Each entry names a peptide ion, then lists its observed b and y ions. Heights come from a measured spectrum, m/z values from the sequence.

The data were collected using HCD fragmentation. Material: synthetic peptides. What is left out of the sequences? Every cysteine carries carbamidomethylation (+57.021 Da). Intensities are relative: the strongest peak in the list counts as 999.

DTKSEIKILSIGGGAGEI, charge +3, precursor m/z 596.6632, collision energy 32
132.102 999 y1
217.082 80 b2
261.145 30 y2
318.166 30 y3
345.177 50 b3
389.203 10 y4
432.209 40 b4
458.261 80 b8^2
514.803 30 b9^2
558.319 30 b10^2
560.267 10 y7
561.251 90 b5
614.861 20 b11^2
643.372 20 b12^2
671.882 10 b13^2
674.336 150 b6
700.393 80 b14^2
722.406 50 y15^2
735.912 40 b15^2
764.422 50 b16^2
802.430 30 b7
828.944 40 b17^2
915.515 30 b8
1028.599 40 b9
1115.631 20 b10

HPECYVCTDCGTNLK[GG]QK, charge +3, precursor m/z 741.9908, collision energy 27
147.113 170 y1
235.119 290 b2
275.171 170 y2
393.666 90 b6^2
423.246 90 y6^2
451.756 60 y7^2
517.309 380 y3
524.192 170 b4
531.772 230 y8^2
589.285 70 y9^2
630.393 230 y4
639.809 120 y10^2
687.255 599 b5
719.824 150 y11^2
744.436 340 y5
786.324 999 b6
845.484 210 y6
854.332 100 b14^2
902.505 669 y7
946.355 300 b7
995.427 60 y15^2
1039.430 90 b16^2
1043.953 90 y16^2
1047.402 120 b8
1062.536 470 y8
1162.429 270 b9
1177.563 290 y9
1278.611 200 y10
1322.460 100 b10
1438.641 150 y11

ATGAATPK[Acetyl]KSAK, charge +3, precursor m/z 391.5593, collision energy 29
147.113 190 y1
173.092 380 b2
230.114 40 b3
301.151 180 b4
350.721 490 y6^2
401.245 240 y7^2
433.277 80 y4
436.764 140 y8^2
472.282 120 y9^2
500.793 340 y10^2
551.317 60 y11^2
700.435 999 y6
801.483 120 y7
872.520 120 y8

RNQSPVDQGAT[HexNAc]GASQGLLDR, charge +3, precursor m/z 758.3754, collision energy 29
175.119 420 y1
271.151 30 b2
290.146 90 y2
292.151 20 b5^2
394.717 10 y7^2
399.210 80 b3
403.230 120 y3
458.746 10 y9^2
463.228 20 b8^2
486.242 210 b4
491.739 290 b9^2
516.314 20 y4
527.257 160 b10^2
573.336 290 y5
682.363 210 b6
701.394 140 y6
788.426 330 y7
797.390 999 b7
859.463 140 y8
916.485 370 y9
925.449 100 b8
982.470 90 b9
1053.507 160 b10

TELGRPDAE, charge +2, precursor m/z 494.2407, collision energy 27
148.060 90 y1
219.098 20 y2
231.098 579 b2
344.182 30 b3
379.196 40 y7^2
420.714 10 b8^2
431.177 60 y4
557.304 50 b5
587.278 20 y5
644.300 410 y6
757.384 999 y7
769.384 30 b7
840.421 40 b8
886.427 60 y8

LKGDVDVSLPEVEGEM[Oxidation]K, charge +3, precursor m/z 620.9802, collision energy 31
147.113 20 y1
242.186 20 b2
294.148 90 y2
314.669 20 b6^2
407.719 30 b8^2
414.235 20 b4
467.713 999 y8^2
480.212 160 y4
513.303 50 b5
524.255 20 y9^2
609.255 210 y5
628.330 160 b6
708.323 310 y6
727.398 120 b7
814.430 350 b8
837.366 180 y7
927.515 260 b9
934.419 839 y8
1134.535 20 y10
1153.610 40 b11

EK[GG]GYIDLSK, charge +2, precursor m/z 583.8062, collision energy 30
147.113 190 y1
234.145 390 y2
347.229 300 y3
372.188 120 b2
429.209 20 b3
462.256 450 y4
519.285 130 y8^2
592.273 10 b4
705.357 10 b5
738.403 140 y6
795.425 999 y7
820.384 40 b6
933.468 20 b7
1020.500 20 b8
1037.563 10 y8

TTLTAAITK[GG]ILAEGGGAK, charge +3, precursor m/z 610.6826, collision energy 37
147.113 100 y1
195.111 10 y5^2
203.103 340 b2
218.150 60 y2
275.171 90 y3
316.187 50 b3
332.193 120 y4
389.214 480 y5
417.234 50 b4
488.271 20 b5
518.257 380 y6
529.304 70 y10^2
559.309 50 b6
579.828 150 y11^2
589.294 909 y7
636.370 80 y12^2
672.393 30 b7
702.378 999 y8
707.407 20 y14^2
757.930 20 y15^2
814.473 20 y16^2
815.462 619 y9
1057.600 160 y10
1158.648 320 y11
1271.732 80 y12
1342.769 40 y13
1413.806 20 y14

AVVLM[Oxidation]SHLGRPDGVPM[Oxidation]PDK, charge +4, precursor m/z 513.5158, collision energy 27
171.113 120 b2
270.181 10 b3
359.193 20 y3
556.933 80 y15^3
592.790 40 y11^2
594.627 250 y16^3
603.281 10 y5
627.650 999 y17^3
649.332 30 y12^2
660.673 60 y18^3
717.862 20 y13^2
759.371 10 y7
761.378 60 y14^2
834.895 50 y15^2
891.437 10 y16^2

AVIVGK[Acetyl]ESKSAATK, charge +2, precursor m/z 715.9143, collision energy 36
147.113 150 y1
171.113 709 b2
248.160 200 y2
284.197 779 b3
319.198 80 y3
383.265 80 b4
390.235 60 y4
440.287 20 b5
477.267 180 y5
496.275 70 y9^2
524.785 370 y10^2
574.320 460 y11^2
605.362 100 y6
630.862 170 y12^2
692.394 280 y7
821.436 350 y8
991.542 180 y9
1041.594 20 b10
1048.563 999 y10
1147.632 549 y11
1260.716 120 y12